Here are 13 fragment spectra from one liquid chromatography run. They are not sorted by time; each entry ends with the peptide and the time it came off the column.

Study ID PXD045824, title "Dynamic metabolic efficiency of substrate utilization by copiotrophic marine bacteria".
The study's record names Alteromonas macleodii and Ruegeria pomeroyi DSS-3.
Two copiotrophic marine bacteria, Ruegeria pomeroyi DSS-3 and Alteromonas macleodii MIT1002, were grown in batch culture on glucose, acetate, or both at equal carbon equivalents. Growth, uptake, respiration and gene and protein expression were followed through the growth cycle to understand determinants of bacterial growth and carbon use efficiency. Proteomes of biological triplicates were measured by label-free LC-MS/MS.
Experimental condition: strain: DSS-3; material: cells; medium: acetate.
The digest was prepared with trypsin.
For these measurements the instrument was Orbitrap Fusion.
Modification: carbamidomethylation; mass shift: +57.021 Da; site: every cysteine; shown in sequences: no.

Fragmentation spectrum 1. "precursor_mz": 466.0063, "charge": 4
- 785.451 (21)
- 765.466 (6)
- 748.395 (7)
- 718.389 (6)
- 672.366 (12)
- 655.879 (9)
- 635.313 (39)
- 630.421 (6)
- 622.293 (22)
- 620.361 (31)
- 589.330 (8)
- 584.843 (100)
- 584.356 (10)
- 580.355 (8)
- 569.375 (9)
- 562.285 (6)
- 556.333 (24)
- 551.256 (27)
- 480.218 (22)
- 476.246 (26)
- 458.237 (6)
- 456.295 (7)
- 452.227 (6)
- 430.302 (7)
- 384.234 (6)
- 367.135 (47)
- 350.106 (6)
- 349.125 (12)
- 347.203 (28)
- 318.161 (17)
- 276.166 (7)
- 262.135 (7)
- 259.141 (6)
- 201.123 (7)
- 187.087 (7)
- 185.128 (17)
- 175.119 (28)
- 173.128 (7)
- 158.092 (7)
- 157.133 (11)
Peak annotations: y1 +R (175.119); y2 +T (276.166); y3 +A (347.203); y4 +E (476.246); y5 +L (589.330); y7 +PV (785.451); y10++ +GIR (556.333); y11++ +G (584.843); y12++ +A (620.361); y13++ +A (655.879); b3 +DNH (367.135); b4 +I (480.218); b5 +A (551.256); b6 +A (622.293); y1-NH3 (158.092); y2-NH3 (259.141); y4-H2O (458.237); b3-H2O (349.125); b3-NH3 (350.106); a4 (452.227); int IA-CO (157.133); int IA (185.128); int GGIR (384.234)
Call: DNHIAAAGGIRPVLEATR 99%
Elution time: 74.9 minutes

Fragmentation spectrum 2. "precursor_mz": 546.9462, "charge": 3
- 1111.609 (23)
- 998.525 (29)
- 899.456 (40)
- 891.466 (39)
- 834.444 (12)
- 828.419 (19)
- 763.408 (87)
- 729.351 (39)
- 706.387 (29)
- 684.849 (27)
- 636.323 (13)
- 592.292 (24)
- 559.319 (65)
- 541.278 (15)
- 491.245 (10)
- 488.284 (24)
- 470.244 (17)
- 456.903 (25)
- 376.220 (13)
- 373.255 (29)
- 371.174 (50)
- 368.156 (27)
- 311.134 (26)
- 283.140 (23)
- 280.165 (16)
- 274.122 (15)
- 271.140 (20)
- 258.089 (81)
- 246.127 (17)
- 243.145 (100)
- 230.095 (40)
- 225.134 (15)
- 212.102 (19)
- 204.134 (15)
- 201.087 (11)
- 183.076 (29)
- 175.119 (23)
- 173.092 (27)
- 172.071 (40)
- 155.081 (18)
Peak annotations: y2 +GK (204.134); y4 +AT (376.220); y5 +D (491.245); y5++ (246.127); y6 +T (592.292); y7 +H (729.351); y8 +V (828.419); y9 +A (899.456); y10 +V (998.525); y11 +L (1111.609); y12++ +C (636.323); y13++ +P (684.849); b3 +GGG (172.071); b4 +V (271.140); a4 (243.145); int PCL (371.174); int VPCL (470.244); int PCLVA (541.278)
Call: GGGVPCLVAVHTDATGK 99%
Elution time: 71.3 minutes

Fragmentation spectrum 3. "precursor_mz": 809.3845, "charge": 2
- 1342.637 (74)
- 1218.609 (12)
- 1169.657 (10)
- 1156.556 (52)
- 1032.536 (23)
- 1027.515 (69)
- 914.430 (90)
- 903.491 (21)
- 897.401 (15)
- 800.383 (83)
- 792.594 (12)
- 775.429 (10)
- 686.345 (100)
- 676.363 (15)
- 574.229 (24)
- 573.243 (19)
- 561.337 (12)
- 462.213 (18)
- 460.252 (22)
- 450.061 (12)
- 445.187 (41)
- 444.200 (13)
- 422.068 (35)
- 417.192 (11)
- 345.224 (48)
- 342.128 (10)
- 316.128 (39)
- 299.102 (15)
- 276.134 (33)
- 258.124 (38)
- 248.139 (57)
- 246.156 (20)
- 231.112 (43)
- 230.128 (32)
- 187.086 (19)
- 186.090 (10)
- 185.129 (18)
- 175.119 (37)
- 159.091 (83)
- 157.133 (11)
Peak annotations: y1 +R (175.119); y2 +A (246.156); y3 +V (345.224); y4 +D (460.252); y6 +PE (686.345); y7 +N (800.383); y8 +N (914.430); y9 +L (1027.515); y10 +E (1156.556); y11 +W (1342.637); b2 +QF (276.134); b3 +W (462.213); y8-NH3 (897.401); b2-H2O (258.124); b3-H2O (444.200); b3-NH3 (445.187); b4-H2O (573.243); b4-NH3 (574.229); a2 (248.139); int WE (316.128); int PED (342.128); W immonium (159.091)
Call: QFWELNNPEDVAR 99%
Elution time: 99.0 minutes

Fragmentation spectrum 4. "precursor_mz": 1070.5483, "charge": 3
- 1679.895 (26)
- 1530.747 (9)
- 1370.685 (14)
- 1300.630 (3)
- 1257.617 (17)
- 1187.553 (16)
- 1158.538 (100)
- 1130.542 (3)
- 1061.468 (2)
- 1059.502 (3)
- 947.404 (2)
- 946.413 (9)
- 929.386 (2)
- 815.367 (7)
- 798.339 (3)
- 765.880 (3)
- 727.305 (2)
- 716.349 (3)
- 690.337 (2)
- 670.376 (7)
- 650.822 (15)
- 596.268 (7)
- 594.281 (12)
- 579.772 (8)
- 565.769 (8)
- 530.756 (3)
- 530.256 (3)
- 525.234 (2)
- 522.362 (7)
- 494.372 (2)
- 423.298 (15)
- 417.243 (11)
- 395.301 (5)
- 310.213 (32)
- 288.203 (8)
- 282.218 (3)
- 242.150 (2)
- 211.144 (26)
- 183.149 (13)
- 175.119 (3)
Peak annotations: y1 +R (175.119); y2 +L (288.203); y3 +E (417.243); y6 +SAD (690.337); y10 (1061.468); y11 +P (1158.538); y11++ (579.772); y12 +V (1257.617); y13 +L (1370.685); y16 +PLV (1679.895); b8 (815.367); b9 +M (946.413); b10 +L (1059.502); b11 +A (1130.542); b12 +G (1187.553); b13 +I (1300.630); b15 +MV (1530.747); b5-NH3 (525.234); b6-NH3 (596.268); b7-NH3 (727.305); b8-NH3 (798.339); b9-NH3 (929.386); int PL-CO (183.149); int PL (211.144); int LAG (242.150); int VPL (310.213); int PLVL (423.298); int PLVLV (522.362)
Call: QGLDQAMAMLAGIMVPLVLVPGNAESADELR 99%
Elution time: 154.5 minutes

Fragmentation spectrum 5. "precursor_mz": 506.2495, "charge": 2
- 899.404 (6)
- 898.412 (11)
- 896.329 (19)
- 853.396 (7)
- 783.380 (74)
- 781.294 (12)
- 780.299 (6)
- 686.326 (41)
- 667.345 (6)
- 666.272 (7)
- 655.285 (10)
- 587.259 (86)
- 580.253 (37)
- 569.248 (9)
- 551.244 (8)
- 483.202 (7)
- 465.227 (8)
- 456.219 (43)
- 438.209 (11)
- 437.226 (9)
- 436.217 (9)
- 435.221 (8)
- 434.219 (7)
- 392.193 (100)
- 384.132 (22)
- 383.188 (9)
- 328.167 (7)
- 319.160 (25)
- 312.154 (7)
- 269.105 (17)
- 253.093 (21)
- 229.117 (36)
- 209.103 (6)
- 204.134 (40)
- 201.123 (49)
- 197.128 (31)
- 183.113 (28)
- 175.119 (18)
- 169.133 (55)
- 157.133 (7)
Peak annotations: y2 +GK (204.134); y3 +D (319.160); y4 +H (456.219); y5 +M (587.259); y6 +V (686.326); y7 +P (783.380); y7++ (392.193); y8 +D (898.412); b2 +ID (229.117); y4-H2O (438.209); y5-H2O (569.248); y7-H2O++ (383.188); a2 (201.123); int PV-CO (169.133); int PV (197.128); int HD (253.093); int MH (269.105); int DPV (312.154); int PVM (328.167); int MHD (384.132); int PVMH (465.227); int VMHD (483.202); int PVMHD (580.253)
Call: IDPVMHDGK 99%
Elution time: 39.5 minutes

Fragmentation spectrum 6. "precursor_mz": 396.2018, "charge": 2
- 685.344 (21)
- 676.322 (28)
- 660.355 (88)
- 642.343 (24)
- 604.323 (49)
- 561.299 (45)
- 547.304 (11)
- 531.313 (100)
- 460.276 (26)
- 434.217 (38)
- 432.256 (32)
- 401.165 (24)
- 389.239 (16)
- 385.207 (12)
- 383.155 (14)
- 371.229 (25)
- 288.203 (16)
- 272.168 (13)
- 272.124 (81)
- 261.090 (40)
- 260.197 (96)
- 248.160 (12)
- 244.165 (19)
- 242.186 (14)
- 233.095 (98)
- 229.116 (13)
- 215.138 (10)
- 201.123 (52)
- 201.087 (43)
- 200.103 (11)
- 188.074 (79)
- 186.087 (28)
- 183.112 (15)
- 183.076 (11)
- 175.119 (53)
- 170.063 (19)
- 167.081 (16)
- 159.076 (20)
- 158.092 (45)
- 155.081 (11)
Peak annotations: y2 +LK (260.197); y3 +E (389.239); y4 +A (460.276); y5 +A (531.313); y6 +E (660.355); b2 +ME (261.090); y2-H2O (242.186); y3-H2O (371.229); y6-H2O (642.343); a2 (233.095); int EAA (272.124); int AAEL (385.207); int EAAE (401.165)
Call: MEAAELK 99%
Elution time: 42.5 minutes

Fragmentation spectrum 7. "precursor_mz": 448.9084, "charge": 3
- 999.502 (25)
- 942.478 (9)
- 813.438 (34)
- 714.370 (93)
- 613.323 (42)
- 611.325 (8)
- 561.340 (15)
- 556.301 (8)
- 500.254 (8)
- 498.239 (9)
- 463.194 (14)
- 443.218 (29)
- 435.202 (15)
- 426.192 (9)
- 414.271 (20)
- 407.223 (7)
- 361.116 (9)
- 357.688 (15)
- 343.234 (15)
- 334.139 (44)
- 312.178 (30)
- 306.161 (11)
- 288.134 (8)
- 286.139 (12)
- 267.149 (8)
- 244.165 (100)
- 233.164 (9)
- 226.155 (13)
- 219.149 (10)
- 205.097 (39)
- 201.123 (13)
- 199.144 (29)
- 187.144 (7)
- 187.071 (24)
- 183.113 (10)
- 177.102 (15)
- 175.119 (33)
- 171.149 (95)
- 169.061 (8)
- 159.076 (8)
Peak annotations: y1 +R (175.119); y2 +M (306.161); y3 +H (443.218); y4 +I (556.301); y5 +G (613.323); y6 +T (714.370); y6++ (357.688); y7 +V (813.438); y7++ (407.223); y8 +E (942.478); y9 +G (999.502); y9++ (500.254); b2 +VV (199.144); y3-NH3 (426.192); a2 (171.149); int TG (159.076); int GE-H2O (169.061); int FG-CO (177.102); int VT-H2O (183.113); int GE (187.071); int VT (201.123); int FG (205.097); int GEV (286.139); int FGE (334.139)
Call: VVFGEVTGIHMR 99%
Elution time: 86.6 minutes

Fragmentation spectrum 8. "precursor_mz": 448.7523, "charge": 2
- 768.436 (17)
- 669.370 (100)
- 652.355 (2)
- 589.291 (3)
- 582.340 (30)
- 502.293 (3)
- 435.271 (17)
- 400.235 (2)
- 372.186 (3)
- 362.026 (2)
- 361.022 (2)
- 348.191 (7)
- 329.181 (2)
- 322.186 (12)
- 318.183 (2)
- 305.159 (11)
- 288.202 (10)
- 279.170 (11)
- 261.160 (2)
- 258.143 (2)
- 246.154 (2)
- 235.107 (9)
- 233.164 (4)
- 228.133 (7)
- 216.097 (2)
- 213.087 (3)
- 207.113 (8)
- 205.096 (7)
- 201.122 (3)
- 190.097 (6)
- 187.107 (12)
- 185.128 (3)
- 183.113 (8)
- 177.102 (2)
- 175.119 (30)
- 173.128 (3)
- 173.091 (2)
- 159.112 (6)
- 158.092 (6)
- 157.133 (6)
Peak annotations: y1 +R (175.119); y2 +F (322.186); y3 +L (435.271); y4 +F (582.340); y5 +S (669.370); y6 +V (768.436); b3 +GAV (228.133); y1-NH3 (158.092); y2-NH3 (305.159); int VS-CO (159.112); int VS (187.107); int SF-CO (207.113); int FL-CO (233.164); int SF (235.107); int AVS (258.143); int FL (261.160); int SFL (348.191)
Call: GAVSFLFR 99%
Elution time: 101.4 minutes

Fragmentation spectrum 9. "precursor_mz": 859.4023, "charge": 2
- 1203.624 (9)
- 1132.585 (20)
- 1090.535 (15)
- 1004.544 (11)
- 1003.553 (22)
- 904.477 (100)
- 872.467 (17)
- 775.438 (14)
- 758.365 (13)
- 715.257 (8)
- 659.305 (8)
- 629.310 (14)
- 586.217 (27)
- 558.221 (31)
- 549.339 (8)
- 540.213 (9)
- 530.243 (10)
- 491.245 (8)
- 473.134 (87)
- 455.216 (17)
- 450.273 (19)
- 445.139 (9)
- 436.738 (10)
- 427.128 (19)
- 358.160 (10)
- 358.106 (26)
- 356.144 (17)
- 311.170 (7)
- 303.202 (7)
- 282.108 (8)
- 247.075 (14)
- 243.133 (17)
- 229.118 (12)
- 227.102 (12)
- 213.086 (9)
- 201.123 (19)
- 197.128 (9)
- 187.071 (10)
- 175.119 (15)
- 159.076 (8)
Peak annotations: y3 +GVK (303.202); y4 +F (450.273); y5 +V (549.339); y8 +PEE (904.477); y9 +V (1003.553); y10 +E (1132.585); b3 +(-17.03)-QDM (358.106); b4 +D (473.134); b5 +I (586.217); b6 +E (715.257); a4 (445.139); a5 (558.221); int VP (197.128); int DI-CO (201.123); int PE (227.102); int DI (229.118); int IE (243.133); int DM (247.075); int PEE (356.144); int DIE (358.160); int EVPE (455.216); int PEEVFG (659.305)
Call: (-17.03)-QDMDIEVPEEVFGVK 99%
Elution time: 127.4 minutes

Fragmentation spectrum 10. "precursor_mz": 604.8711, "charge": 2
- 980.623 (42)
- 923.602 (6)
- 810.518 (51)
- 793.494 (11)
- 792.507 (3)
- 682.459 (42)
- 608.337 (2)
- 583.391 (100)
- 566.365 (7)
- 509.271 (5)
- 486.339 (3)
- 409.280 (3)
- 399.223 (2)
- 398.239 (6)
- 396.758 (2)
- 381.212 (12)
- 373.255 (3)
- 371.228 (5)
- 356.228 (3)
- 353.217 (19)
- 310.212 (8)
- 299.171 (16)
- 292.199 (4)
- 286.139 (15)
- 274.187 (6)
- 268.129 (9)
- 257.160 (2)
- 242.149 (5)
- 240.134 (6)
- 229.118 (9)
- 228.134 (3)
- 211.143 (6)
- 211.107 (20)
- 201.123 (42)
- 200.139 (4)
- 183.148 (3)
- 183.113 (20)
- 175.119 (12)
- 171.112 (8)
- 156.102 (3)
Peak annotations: y1 +R (175.119); y2 +V (274.187); y3 +V (373.255); y4 +L (486.339); y5 +P (583.391); y5++ (292.199); y6 +V (682.459); y7 +Q (810.518); y8 +L (923.602); y9 +G (980.623); b2 +EV (229.118); b3 +G (286.139); b4 +L (399.223); y2-NH3 (257.160); y3-NH3 (356.228); y5-NH3 (566.365); y7-NH3 (793.494); b2-H2O (211.107); b3-H2O (268.129); b4-H2O (381.212); b5-H2O (509.271); b6-H2O (608.337); a2 (201.123); a4 (371.228); int GL (171.112); int PL-CO (183.148); int QV-CO (200.139); int PL (211.143); int QV (228.134); int LQ (242.149); int GLQ (299.171); int VPL (310.212); int VGLQ (398.239); int VPLV (409.280)
Call: EVGLQVPLVVR 99%
Elution time: 99.6 minutes

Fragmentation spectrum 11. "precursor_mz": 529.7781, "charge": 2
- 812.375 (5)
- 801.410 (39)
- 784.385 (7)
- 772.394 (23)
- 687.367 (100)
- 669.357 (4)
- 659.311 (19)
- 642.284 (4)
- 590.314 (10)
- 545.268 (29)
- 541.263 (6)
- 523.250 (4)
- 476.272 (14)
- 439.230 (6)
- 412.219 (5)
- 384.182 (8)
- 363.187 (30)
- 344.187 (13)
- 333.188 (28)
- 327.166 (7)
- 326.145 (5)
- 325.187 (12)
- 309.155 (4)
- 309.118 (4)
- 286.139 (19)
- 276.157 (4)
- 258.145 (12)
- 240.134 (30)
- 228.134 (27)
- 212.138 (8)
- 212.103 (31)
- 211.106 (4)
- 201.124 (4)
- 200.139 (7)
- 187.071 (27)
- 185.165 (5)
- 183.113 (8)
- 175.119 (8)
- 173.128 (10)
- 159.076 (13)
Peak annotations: y2 +EK (276.157); y3 +S (363.187); y4 +I (476.272); y5 +N (590.314); y6 +P (687.367); y6++ (344.187); y7 +N (801.410); b3 +GSI (258.145); y6-H2O (669.357); y7-NH3 (784.385); b3-H2O (240.134); int SI-CO (173.128); int SI-H2O (183.113); int IN-CO (200.139); int SI (201.124); int NP (212.103); int IN (228.134); int INP (325.187); int NPN (326.145); int SINP (412.219); int INPN (439.230); int PNISE (541.263)
Call: GSINPNISEK 99%
Likely co-fragmented peptide: DAVLNPDGTR (2+), giving y1 (175.119); b2 (187.071); b3 (286.139); y3 (333.188); y5 (545.268); y6 (659.311); y7 (772.394)
Elution time: 47.9 minutes

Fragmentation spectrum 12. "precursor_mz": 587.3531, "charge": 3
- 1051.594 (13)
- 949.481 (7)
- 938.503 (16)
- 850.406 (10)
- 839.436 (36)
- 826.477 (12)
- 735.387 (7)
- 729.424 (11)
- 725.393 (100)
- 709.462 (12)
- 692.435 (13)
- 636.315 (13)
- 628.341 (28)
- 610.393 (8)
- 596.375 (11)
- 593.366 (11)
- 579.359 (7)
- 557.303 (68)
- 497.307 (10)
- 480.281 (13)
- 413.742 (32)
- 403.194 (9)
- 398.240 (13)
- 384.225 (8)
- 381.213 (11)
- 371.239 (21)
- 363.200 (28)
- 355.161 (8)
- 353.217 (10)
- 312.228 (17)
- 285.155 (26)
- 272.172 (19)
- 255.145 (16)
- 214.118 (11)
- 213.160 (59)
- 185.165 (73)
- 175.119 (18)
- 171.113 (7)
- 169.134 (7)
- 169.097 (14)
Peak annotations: y1 +R (175.119); y2 +P (272.172); y3 +V (371.239); y5 +GE (557.303); y6 +A (628.341); y7 +P (725.393); y7++ (363.200); y8 +N (839.436); y9 +V (938.503); y10 +L (1051.594); b2 +VI (213.160); b3 +V (312.228); b6 +LNG (596.375); b7 +L (709.462); y2-NH3 (255.145); b7-NH3 (692.435); a2 (185.165); int PA (169.097); int GL (171.113); int VN (214.118); int LNG (285.155); int PAGE (355.161); int VLNG (384.225); int LNGL (398.240)
Call: VIVLNGLLVNPAGEVPR 99%
Elution time: 116.3 minutes

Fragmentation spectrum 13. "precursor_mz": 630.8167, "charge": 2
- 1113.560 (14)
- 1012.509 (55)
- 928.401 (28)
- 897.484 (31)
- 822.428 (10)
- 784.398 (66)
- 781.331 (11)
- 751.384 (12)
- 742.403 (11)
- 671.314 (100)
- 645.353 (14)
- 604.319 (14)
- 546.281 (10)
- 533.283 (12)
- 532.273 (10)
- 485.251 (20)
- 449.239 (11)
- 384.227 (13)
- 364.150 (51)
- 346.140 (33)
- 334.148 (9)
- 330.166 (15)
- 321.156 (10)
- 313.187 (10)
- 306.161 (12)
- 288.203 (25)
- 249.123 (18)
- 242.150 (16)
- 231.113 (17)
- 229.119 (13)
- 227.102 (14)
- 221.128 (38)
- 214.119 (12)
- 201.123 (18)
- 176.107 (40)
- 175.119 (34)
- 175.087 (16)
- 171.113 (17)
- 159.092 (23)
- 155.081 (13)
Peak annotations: y1 +R (175.119); y3 +FY (485.251); y5 +GE (671.314); y6 +L (784.398); y7 +L (897.484); y8 +D (1012.509); y9 +T (1113.560); b2 +FT (249.123); b3 +D (364.150); y2-NH3 (321.156); b2-H2O (231.113); b3-H2O (346.140); a2 (221.128); int DL-CO (201.123); int DL (229.119); int TDL (330.166)
Call: FTDLLGEFYR 99%
Likely co-fragmented peptide: AVAAAVPGVEAEAFATAWR (3+), giving b2 (171.113); b3 (242.150); b4 (313.187); b5 (384.227); y4 (533.283); y5 (604.319); y6 (751.384); y7 (822.428)
Elution time: 118.1 minutes